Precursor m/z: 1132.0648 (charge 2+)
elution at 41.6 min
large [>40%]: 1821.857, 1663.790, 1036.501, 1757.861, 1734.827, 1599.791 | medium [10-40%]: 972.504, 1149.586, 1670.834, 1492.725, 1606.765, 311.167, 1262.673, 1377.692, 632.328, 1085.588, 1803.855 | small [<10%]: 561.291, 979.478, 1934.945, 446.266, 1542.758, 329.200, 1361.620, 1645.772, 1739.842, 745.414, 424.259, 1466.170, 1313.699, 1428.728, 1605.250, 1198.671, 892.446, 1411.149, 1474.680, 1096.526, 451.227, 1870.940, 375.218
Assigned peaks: 446.266 (y4) | 561.291 (y5) | 632.328 (y6) | 745.414 (y7) | 892.446 (y8) | 979.478 (y9) | 1036.501 (y10) | 1149.586 (y11) | 1262.673 (y12) | 1377.692 (y13) | 1492.725 (y14) | 1606.765 (y15) | 1663.790 (y16) | 1734.827 (y17) | 1821.857 (y18) | 1934.945 (y19) | 972.504 (y10-CH4SO) | 1085.588 (y11-CH4SO) | 1198.671 (y12-CH4SO) | 1313.699 (y13-CH4SO) | 1428.728 (y14-CH4SO) | 1599.791 (y16-CH4SO) | 1645.772 (y16-H2O) | 1670.834 (y17-CH4SO) | 1757.861 (y18-CH4SO) | 1803.855 (y18-H2O) | 1870.940 (y19-CH4SO) | 424.259 (b5-H2O)
ID: AVASISAGNDDLIGSM[+15.9949]IADAIDK - 0.99
Modified residues: oxidation on M16
Calculated monoisotopic mass: 2262.1049 Da
Error: +4.5 ppm
Cleavages seen: 16 of 22
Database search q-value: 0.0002
Measured neutral mass: 2262.115 Da
Order not fixed by the main ion series: A1-S4, A20-K23

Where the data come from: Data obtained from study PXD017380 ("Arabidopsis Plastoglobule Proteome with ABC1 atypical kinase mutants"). Species: Arabidopsis thaliana. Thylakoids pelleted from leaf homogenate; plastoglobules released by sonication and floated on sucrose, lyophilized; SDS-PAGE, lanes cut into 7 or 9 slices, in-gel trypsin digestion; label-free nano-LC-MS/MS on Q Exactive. Recorded for this sample: strain: Col-0; time: 2.5 weeks growth; medium: soil, 16 hour photoperiod. The digestion used trypsin. These spectra were measured on Q Exactive.